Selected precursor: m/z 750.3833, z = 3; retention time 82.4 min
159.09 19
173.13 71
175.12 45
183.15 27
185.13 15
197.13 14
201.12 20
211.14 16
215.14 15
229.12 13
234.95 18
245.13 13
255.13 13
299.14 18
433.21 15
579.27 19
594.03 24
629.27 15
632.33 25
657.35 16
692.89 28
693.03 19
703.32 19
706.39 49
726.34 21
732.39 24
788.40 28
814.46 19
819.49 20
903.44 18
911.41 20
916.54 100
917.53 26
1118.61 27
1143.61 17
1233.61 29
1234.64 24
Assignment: TVKDSTPSSLDSDPLMAMLLK (prob. 90%)
PTMs: none; Calculated mass: 2248.1331 Da; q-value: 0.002; Species: Homo sapiens; Order not fixed by the main ion series: T1-V2, K3-T6, P7-S9, S12-D13, M16-K21
Assignments: 706.39 (y6) | 819.49 (y7) | 916.54 (y8) | 1118.61 (y10) | 1233.61 (y11) | 201.12 (b2) | 632.33 (b6) | 903.44 (b9) | 173.13 (a2) | 657.35 (int PLMAML)

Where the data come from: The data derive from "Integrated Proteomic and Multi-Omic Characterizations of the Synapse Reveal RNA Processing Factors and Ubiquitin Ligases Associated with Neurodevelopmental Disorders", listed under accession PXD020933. The study covers Homo sapiens and Mus musculus. Conditions of this sample: strain: hiPSC-derived induced neurons; material: induced neurons; time: 3 weeks; extract: postsynaptic density fraction. Digestion enzyme: trypsin. MS2 spectra: HCD, acquired on Q Exactive.